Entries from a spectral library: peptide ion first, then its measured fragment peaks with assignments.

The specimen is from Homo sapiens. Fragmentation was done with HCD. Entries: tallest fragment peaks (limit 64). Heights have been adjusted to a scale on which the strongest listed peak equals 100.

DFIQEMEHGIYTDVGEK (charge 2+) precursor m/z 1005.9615
101.072[19.1] <imm Q>
102.056[25.2] <imm E>
110.072[27.7] <imm H>
120.082[100.0] <imm F>
129.103[75.3] <y(1)-H2O>
130.087[33.7] <y(1)-NH3>
136.076[43.3] <imm Y>
147.113[63.6] <y(1)>
157.098[15.8] <VG internal>
159.077[10.2]
159.092[19.6]
169.134[22.5]
175.120[48.8]
183.150[45.6]
199.181[16.1]
200.140[15.7]
201.124[20.8]
211.145[19.8]
212.104[15.3]
215.140[17.1]
227.104[17.7]
228.135[10.6]
230.078[24.4]
231.062[16.7]
235.108[48.2] <a(2)>
242.150[24.7] <IQ internal>
243.135[18.0]
258.110[32.8] <QE internal>
258.146[20.9] <y(2)-H2O>
259.093[17.6]
263.103[69.3] <b(2)>
276.155[10.2] <y(2)>
281.114[27.2]
333.178[70.0] <y(3)>
371.192[15.5] <IQE internal>
376.188[29.2] <b(3)>
393.142[19.7]
432.246[71.9] <y(4)>
460.241[16.3]
470.287[34.4]
572.225[17.7]
633.290[34.7] <b(5)>
648.321[26.2] <y(6)>
811.386[36.2] <y(7)>
874.910[17.1] <y(15)++>
907.388[15.1]
939.562[51.7]
948.445[18.9] <y(16)++>
981.490[58.9] <y(9)>
990.460[19.3]
996.958[19.4] <parent-H2O++>
1030.428[10.3] <b(8)>
1087.456[22.5] <b(9)>
1118.547[58.5] <y(10)>
1149.705[55.2]
1169.474[19.1]
1200.539[47.7] <b(10)>
1247.597[20.2] <y(11)>
1355.547[17.5]
1356.561[23.8]
1378.635[25.6] <y(12)>
1468.634[18.8]
1507.671[20.5] <y(13)>
1579.675[23.0] <b(13)>
Confidence: 99%

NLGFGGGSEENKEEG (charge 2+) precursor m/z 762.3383
120.082[18.3] <imm F>
129.103[6.3]
141.103[2.7]
155.119[8.2]
177.103[8.2] <GF-CO internal>
183.114[12.3]
187.072[14.3] <y(2)-H2O>
200.140[100.0] <a(2)>
205.082[3.1] <y(2)>
205.099[3.9] <GF internal>
211.109[10.8] <b(2)-NH3>
226.120[7.5]
228.135[90.1] <b(2)>
241.083[7.0]
243.146[5.2] <NK internal>
267.147[2.7] <b(3)-H2O>
268.130[6.2] <b(3)-NH3>
285.157[52.8] <b(3)>
316.116[4.1] <y(3)-H2O>
319.142[2.8] <GFGG internal>
325.153[3.4]
337.151[3.6]
372.189[3.3] <ENK internal>
387.206[3.7]
404.232[8.3] <a(4)>
432.226[4.9] <b(4)>
462.220[10.7] <y(4)>
472.226[3.0] <b(5)-NH3>
489.249[2.8] <b(5)>
501.239[5.2]
517.190[3.2]
546.731[2.7] <y(11)++>
576.265[12.5] <y(5)>
586.264[2.7] <b(7)-NH3>
630.277[2.9]
648.771[2.7] <y(13)++>
687.302[3.1] <y(6)-H2O>
705.309[12.2] <y(6)>
721.280[2.8]
753.335[2.7] <parent-H2O++>
759.330[6.0]
831.358[3.2]
834.356[4.7] <y(7)>
835.345[3.9]
870.362[3.3]
871.352[3.5]
888.371[9.0]
921.387[6.1] <y(8)>
960.397[3.7] <y(9)-H2O>
963.417[3.4]
978.404[8.4] <y(9)>
1017.418[12.1] <y(10)-H2O>
1035.431[16.8] <y(10)>
1074.447[9.4] <y(11)-H2O>
1075.436[10.2]
1092.452[53.9] <y(11)>
1102.438[3.4]
1164.485[2.6]
1221.516[9.8] <y(12)-H2O>
1239.522[13.4] <y(12)>
1278.534[3.7] <y(13)-H2O>
1279.521[6.6] <y(13)-NH3>
1296.542[39.6] <y(13)>
1419.619[3.1]
Confidence: 99%

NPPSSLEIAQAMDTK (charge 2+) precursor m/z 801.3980
110.071[52.2]
120.081[29.3]
129.066[7.5]
129.102[100.0] <y(1)-H2O>
130.086[12.9] <y(1)-NH3>
136.076[16.6]
141.102[17.9]
147.113[11.8] <y(1)>
153.102[17.9]
157.097[15.0]
167.081[22.7]
169.097[17.9]
169.133[14.0]
171.113[6.9]
173.128[17.1]
184.108[32.6] <a(2)>
185.092[27.8]
195.075[13.0] <b(2)-NH3>
197.128[7.2]
212.102[17.2] <b(2)>
226.155[25.9]
240.097[13.7]
240.133[18.3]
245.075[6.7]
248.160[27.6] <y(2)>
254.113[7.0]
292.128[7.2] <b(3)-NH3>
309.155[7.4] <b(3)>
311.170[19.6]
323.207[22.3]
363.186[12.9] <y(3)>
446.232[6.8]
448.178[7.2]
561.266[7.0]
565.268[16.1] <y(5)>
611.302[12.4] <PPSSLE internal>
650.313[7.5]
693.333[7.8] <y(6)>
695.846[20.6] <y(13)++>
724.376[7.6]
744.371[66.7] <y(14)++>
764.353[39.6] <y(7)>
765.374[14.6]
822.136[6.7]
835.983[7.1]
871.972[6.6]
877.452[25.0] <y(8)>
883.476[6.7]
898.457[7.1]
909.468[7.1] <b(9)>
921.478[6.7]
994.512[6.6]
1006.488[24.5] <y(9)>
1033.515[15.5]
1038.546[7.3]
1058.546[6.6]
1119.566[12.3] <y(10)>
1120.578[13.9] <y(10) 13C>
1143.565[16.4]
1159.066[7.1]
1206.612[12.6] <y(11)>
1293.631[17.6] <y(12)>
1295.668[7.6]
1390.689[43.2] <y(13)>
Confidence: 99%

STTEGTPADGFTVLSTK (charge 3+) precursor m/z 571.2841
189.087[16.5] <b(2)>
197.129[4.3]
199.181[10.7]
201.124[11.0] <TV internal>
203.103[8.8] <TT internal>
227.175[8.6]
231.097[13.7] <TE internal>
240.134[8.0]
248.160[14.2] <y(2)>
268.129[4.3]
272.125[12.2] <b(3)-H2O>
284.124[31.8] <PAD internal>
288.119[3.8] <TEG internal>
318.047[4.9]
329.146[3.7]
335.193[47.4] <y(3)>
341.146[8.6] <PADG internal>
343.158[9.7]
345.224[5.1]
371.157[10.9]
383.155[21.9]
387.202[3.8]
389.169[5.2] <TTEG internal>
417.740[13.8] <y(8)-H2O++>
440.177[4.1]
442.208[11.6]
444.246[21.9]
448.276[46.5] <y(4)>
454.190[6.8]
459.267[14.3]
472.252[33.8]
523.214[13.0]
537.910[5.5]
541.226[30.7]
547.344[36.8] <y(5)>
557.332[4.9]
559.219[15.6]
559.310[17.3]
559.801[8.1]
561.810[14.2]
568.305[28.1] <y(11)++>
569.223[4.9]
577.246[11.8] <b(6)>
639.335[4.8]
648.392[100.0] <y(6)>
686.371[22.5]
687.377[32.5]
751.406[4.3]
758.413[9.3]
795.456[21.9] <y(7)>
799.455[8.3]
834.471[4.8] <y(8)-H2O>
852.486[35.8] <y(8)>
856.478[20.0]
872.443[3.8]
873.437[10.3]
898.487[4.7]
899.475[12.9]
949.498[14.2] <y(9)-H2O>
967.507[45.5] <y(9)>
1020.534[9.3] <y(10)-H2O>
1038.541[16.7] <y(10)>
1117.595[5.0] <y(11)-H2O>
1135.599[20.2] <y(11)>
Confidence: 99%